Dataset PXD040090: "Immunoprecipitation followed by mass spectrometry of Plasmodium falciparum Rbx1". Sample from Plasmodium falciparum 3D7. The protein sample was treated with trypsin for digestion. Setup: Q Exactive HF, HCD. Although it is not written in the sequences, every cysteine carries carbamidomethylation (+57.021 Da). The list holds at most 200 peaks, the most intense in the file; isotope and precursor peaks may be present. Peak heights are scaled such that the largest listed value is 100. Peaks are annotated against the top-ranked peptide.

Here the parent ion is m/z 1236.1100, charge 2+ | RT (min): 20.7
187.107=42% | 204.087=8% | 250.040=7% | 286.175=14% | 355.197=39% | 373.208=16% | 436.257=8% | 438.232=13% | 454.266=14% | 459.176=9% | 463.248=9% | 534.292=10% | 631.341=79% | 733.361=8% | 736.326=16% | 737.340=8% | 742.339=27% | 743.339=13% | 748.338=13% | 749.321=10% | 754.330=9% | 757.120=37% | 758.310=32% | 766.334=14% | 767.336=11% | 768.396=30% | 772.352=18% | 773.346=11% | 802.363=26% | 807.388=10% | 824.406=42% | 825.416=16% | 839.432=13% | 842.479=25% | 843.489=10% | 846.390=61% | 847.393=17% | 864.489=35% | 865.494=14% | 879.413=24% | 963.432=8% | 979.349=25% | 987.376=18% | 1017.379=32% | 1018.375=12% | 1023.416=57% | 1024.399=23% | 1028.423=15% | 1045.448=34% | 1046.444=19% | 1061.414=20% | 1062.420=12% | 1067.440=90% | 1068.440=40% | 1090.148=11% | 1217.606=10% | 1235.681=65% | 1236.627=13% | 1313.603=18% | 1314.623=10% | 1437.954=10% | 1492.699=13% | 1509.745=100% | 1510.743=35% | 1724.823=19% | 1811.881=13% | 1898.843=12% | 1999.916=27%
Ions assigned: 187.107 is b2, 286.175 is b3, 355.197 is b4-H2O, 373.208 is b4, 454.266 is b5-H2O, 463.248 is y4, 534.292 is y5, 631.341 is y6, 768.396 is y7, 839.432 is y8, 1313.603 is y12, 1492.699 is y14-NH3, 1509.745 is y14, 1510.743 is y14 iso1, 1724.823 is y16, 1811.881 is y17, 1999.916 is y19
Interpretation: SVVSVTSSSQPVTCNVAHPATNTK
Conf.: 99%
PTMs: only the fixed ones
Matched intensity: 31%
Bond coverage: 13 of 23
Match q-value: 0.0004